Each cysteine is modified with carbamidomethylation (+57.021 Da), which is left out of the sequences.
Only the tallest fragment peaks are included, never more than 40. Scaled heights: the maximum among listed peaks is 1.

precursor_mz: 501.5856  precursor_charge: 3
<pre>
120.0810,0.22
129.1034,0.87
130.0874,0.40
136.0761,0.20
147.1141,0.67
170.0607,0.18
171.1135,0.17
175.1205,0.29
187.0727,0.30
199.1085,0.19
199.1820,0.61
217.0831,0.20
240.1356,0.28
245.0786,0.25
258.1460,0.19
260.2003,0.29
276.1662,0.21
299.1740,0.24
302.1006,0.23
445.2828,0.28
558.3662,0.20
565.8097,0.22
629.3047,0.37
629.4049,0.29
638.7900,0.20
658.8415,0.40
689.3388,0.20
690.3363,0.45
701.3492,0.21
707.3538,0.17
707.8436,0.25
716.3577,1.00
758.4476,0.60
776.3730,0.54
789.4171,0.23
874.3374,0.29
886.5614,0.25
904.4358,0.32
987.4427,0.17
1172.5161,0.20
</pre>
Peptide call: ADGEDEKEAINAIK [firm, 99%]
PTMs: none
Mass error: +6.0 ppm
Intensity explained: 59%
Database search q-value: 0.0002
Observed mass: 1501.735 Da
Labelled peaks: 129.1034 is y1-H2O | 130.0874 is y1-NH3 | 147.1141 is y1 | 187.0727 is b2 | 217.0831 is int ED-CO | 240.1356 is int EK-H2O | 245.0786 is int ED | 258.1460 is int EK | 260.2003 is y2 | 299.1740 is int AIN | 302.1006 is int DGE | 445.2828 is y4 | 558.3662 is y5 | 565.8097 is y10++ | 629.4049 is y6 | 658.8415 is y12++ | 707.3538 is y13-H2O++ | 707.8436 is y13-NH3++ | 716.3577 is y13++ | 758.4476 is y7 | 1172.5161 is b11

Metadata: Proteins were cut into peptides with trypsin. The spectra come from Orbitrap Fusion Lumos, and fragmentation was by HCD.